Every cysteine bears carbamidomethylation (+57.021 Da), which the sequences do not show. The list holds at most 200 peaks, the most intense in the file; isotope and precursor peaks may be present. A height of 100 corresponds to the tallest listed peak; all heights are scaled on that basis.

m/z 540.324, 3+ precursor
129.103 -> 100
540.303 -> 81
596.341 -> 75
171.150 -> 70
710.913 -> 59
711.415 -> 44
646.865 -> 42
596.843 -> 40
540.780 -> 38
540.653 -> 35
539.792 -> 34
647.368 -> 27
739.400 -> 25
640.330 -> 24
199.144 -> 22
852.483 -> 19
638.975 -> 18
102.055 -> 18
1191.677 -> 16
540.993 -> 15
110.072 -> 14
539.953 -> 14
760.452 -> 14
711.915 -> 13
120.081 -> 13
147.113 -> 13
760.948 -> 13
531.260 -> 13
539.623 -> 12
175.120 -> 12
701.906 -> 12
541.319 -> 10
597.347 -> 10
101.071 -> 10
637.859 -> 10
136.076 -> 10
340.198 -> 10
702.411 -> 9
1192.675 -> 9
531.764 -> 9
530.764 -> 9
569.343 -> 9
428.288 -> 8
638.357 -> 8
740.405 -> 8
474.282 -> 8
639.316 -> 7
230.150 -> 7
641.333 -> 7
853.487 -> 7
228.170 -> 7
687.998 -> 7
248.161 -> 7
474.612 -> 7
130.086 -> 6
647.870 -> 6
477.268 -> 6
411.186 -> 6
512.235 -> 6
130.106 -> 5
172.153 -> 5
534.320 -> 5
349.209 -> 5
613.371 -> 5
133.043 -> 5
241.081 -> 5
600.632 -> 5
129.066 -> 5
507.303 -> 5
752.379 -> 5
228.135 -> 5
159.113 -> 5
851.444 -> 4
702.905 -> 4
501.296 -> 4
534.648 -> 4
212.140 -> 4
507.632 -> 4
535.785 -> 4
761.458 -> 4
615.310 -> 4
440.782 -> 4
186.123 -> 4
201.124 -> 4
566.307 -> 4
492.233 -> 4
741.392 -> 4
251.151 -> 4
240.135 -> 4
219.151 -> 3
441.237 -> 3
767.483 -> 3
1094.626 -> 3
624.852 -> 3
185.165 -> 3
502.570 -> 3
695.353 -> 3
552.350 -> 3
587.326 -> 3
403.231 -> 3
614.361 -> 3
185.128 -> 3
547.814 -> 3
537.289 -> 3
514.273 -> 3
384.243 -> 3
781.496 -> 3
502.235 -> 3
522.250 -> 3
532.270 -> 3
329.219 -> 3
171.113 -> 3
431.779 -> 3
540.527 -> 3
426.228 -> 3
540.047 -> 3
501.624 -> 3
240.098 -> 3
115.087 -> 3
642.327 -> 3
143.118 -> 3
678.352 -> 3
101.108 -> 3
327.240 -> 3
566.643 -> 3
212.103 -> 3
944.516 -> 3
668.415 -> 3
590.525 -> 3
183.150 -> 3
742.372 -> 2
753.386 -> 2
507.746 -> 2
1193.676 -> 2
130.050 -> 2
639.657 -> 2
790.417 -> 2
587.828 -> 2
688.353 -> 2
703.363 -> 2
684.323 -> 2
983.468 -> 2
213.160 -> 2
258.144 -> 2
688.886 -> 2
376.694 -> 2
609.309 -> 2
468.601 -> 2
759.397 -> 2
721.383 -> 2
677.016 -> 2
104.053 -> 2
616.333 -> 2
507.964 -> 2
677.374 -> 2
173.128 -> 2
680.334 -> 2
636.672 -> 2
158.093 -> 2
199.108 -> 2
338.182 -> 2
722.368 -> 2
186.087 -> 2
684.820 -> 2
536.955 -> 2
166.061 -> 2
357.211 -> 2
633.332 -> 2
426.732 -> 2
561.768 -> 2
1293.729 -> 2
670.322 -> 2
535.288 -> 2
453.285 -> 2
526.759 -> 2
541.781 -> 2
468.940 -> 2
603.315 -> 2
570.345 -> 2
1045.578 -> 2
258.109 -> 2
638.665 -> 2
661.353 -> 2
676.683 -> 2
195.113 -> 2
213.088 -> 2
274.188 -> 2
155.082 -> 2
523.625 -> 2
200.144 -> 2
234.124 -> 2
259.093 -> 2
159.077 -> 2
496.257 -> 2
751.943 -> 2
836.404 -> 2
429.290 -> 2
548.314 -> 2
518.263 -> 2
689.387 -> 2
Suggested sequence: VVKTPGGKLVYQTTK
How sure: very high, 99%
PTMs: none
Intensity explained: 56%
Bonds covered: 12 of 14
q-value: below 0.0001
Observed mass: 1617.950 Da
Order not shown by the fragments: G6-K8
Ions assigned:
| m/z | ion |
|---|---|
| 147.11 | y1 |
| 248.16 | y2 |
| 349.21 | y3 |
| 477.27 | y4 |
| 640.33 | y5 |
| 739.40 | y6 |
| 852.48 | y7 |
| 1094.63 | y10 |
| 547.81 | y10++ |
| 1191.68 | y11 |
| 596.34 | y11++ |
| 646.87 | y12++ |
| 710.91 | y13++ |
| 474.28 | y13+++ |
| 760.45 | y14++ |
| 507.30 | y14+++ |
| 199.14 | b2 |
| 327.24 | b3 |
| 428.29 | b4 |
| 767.48 | b8 |
| 384.24 | b8++ |
| 440.78 | b9++ |
| 129.10 | y1-H2O |
| 130.09 | y1-NH3 |
| 230.15 | y2-H2O |
| 721.38 | y6-H2O |
| 722.37 | y6-NH3 |
| 637.86 | y12-H2O++ |
| 701.91 | y13-H2O++ |
| 431.78 | b9-H2O++ |
| 171.15 | a2 |
| 534.32 | precursor-H2O+++ |
| 534.65 | precursor-NH3+++ |
| 155.08 | PG internal |
| 171.11 | TP-CO internal |
| 185.17 | LV-CO internal |
| 186.12 | GK internal |
| 199.11 | TP internal |
| 212.10 | PGG internal |
| 213.16 | LV internal |
| 228.17 | VK internal |
| 329.22 | VKT internal |
| 340.20 | PGGK internal |
| 453.29 | PGGKL internal |
| 552.35 | PGGKLV internal |
| 101.07 | imm Q |
| 101.11 | imm K |
| 136.08 | imm Y |
| 130.11 | y1-H2O M+1 |
| 172.15 | a2 M+1 |
| 429.29 | b4 M+1 |
| 474.61 | y13+++ M+1 |
| 548.31 | y10++ M+1 |
| 596.84 | y11++ M+1 |
| 597.35 | y11++ M+2 |
| 638.36 | y12-H2O++ M+1 |
| 641.33 | y5 M+1 |
| 647.37 | y12++ M+1 |
| 647.87 | y12++ M+2 |
| 702.41 | y13-H2O++ M+1 |
| 711.42 | y13++ M+1 |
| 711.92 | y13++ M+2 |
| 740.41 | y6 M+1 |
| 760.95 | y14++ M+1 |
| 853.49 | y7 M+1 |
| 1192.68 | y11 M+1 |
| 1193.68 | y11 M+2 |

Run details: Recorded for this sample: material: tempeh; extract: SDS lysate, S-Trap tryptic peptides. Digestion: trypsin. The mass spectrometer used was Orbitrap Exploris 480, with HCD as the fragmentation method.